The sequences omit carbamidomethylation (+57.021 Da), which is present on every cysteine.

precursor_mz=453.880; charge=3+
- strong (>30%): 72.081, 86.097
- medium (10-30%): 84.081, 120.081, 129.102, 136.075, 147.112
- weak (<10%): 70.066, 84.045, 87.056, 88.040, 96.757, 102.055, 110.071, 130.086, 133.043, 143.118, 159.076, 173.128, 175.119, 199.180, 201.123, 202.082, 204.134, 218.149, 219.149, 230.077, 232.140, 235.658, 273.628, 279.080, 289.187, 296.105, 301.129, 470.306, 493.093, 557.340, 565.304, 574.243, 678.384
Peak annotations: y1+ +K = 147.112, y2+ +A = 218.149, y3+ +A = 289.187, y5+ +FE = 565.304, y6+ +L = 678.384, y1-H2O+ = 129.102, y1-NH3+ = 130.086, y2-NH3+ = 201.123, a1+ = 133.043, a2+ = 296.105, imm. E-H2O = 84.045, imm. K-NH3 = 84.081, imm. L/I = 86.097, imm. D = 88.040, imm. E = 102.055, imm. F = 120.081, imm. Y = 136.075
Candidates, best first: {"CYDDKLFEAAK": "99%"}
Molecular formula: C60H90N14O20S
Cleavages seen: 5 of 10
Source protein: Clathrin heavy chain (TRIADDRAFT_51044, B3SAN9)
Residues: 1207-1217
Neutral mass: 1358.618 Da

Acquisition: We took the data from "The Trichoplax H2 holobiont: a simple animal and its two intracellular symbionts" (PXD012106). The sample is from Trichoplax sp. H2. Experimental condition: material: whole animals. Digestion protease: trypsin. Instrument: Q Exactive, HCD.